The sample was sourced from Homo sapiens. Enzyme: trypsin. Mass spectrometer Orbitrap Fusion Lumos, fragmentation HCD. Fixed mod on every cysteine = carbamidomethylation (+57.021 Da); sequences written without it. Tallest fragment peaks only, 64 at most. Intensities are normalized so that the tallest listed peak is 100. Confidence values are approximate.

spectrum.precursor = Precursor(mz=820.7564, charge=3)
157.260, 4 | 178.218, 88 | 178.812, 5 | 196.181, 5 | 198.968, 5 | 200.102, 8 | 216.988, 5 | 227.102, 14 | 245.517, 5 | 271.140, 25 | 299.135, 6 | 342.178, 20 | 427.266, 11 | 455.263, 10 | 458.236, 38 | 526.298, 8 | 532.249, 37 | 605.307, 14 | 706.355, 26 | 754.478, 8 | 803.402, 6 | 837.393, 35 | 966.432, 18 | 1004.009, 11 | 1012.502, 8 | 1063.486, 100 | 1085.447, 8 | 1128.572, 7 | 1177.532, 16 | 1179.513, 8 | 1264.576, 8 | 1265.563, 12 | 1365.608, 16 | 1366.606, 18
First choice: AAQALAK[+114.0429]LTITSNPEMTFPGER
Reliability: 0.99
Modified residues: a diglycine remnant of ubiquitin on K7 | Precursor error: -0.2 ppm | Intensity explained: 70% | Bonds covered: 13 of 21 | Protein match: Protein unc-45 homolog A (UNC45A, Q9H3U1) | Residues: 708-729
Peak labels:
| m/z | ion |
|---|---|
| 1063.486 | y9 |
| 458.236 | y4 |
| 532.249 | y9 2+ |
| 837.393 | y7 |
| 706.355 | y6 |
| 271.140 | b3 |
| 342.178 | b4 |
| 1366.606 | y12 M+1 |
| 966.432 | y8 |
| 1177.532 | y10 |
| 1365.608 | y12 |
| 605.307 | y5 |
| 227.102 | internal-PE |
| 427.266 | a5 |
| 455.263 | b5 |
| 200.102 | internal-AQ |
| 1264.576 | y11 |
| 526.298 | b6 |
| 299.135 | internal-SNP |